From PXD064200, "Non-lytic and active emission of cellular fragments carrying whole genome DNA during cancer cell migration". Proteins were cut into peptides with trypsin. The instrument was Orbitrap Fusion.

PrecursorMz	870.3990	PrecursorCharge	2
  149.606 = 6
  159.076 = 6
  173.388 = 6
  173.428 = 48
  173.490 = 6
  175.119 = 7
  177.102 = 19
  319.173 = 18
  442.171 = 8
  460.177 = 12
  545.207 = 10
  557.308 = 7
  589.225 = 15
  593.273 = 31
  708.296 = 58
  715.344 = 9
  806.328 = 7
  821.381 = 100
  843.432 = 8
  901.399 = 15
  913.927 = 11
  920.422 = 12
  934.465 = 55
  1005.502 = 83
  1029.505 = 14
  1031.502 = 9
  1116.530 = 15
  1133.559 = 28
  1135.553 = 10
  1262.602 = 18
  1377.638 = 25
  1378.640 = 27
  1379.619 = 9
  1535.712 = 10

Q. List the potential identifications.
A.
1) GFGTDEQAIIDC[Carboxymethyl]LGSR, 99%

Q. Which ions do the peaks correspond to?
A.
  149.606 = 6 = n/a
  159.076 = 6 = GT internal
  173.388 = 6 = n/a
  173.428 = 48 = n/a
  173.490 = 6 = n/a
  175.119 = 7 = y(1)
  177.102 = 19 = a(2)
  319.173 = 18 = y(3)
  442.171 = 8 = n/a
  460.177 = 12 = b(5)-H2O
  545.207 = 10 = n/a
  557.308 = 7 = n/a
  589.225 = 15 = b(6)-H2O
  593.273 = 31 = y(5)
  708.296 = 58 = y(6)
  715.344 = 9 = n/a
  806.328 = 7 = b(8)
  821.381 = 100 = y(7)
  843.432 = 8 = n/a
  901.399 = 15 = b(9)-H2O
  913.927 = 11 = n/a
  920.422 = 12 = n/a
  934.465 = 55 = y(8)
  1005.502 = 83 = y(9)
  1029.505 = 14 = n/a
  1031.502 = 9 = n/a
  1116.530 = 15 = y(10)-NH3
  1133.559 = 28 = y(10)
  1135.553 = 10 = n/a
  1262.602 = 18 = y(11)
  1377.638 = 25 = y(12)
  1378.640 = 27 = y(12) iso1
  1379.619 = 9 = n/a
  1535.712 = 10 = y(14)

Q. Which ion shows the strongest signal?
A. The m/z 821.381 peak is y(7), meaning the last 7 residues (IDCLGSR), charge 1+.

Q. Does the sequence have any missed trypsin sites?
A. No, none.

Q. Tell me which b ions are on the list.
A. b8.

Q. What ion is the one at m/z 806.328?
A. That peak, m/z 806.328, is b(8): the first 8 residues (GFGTDEQA), charge 1+.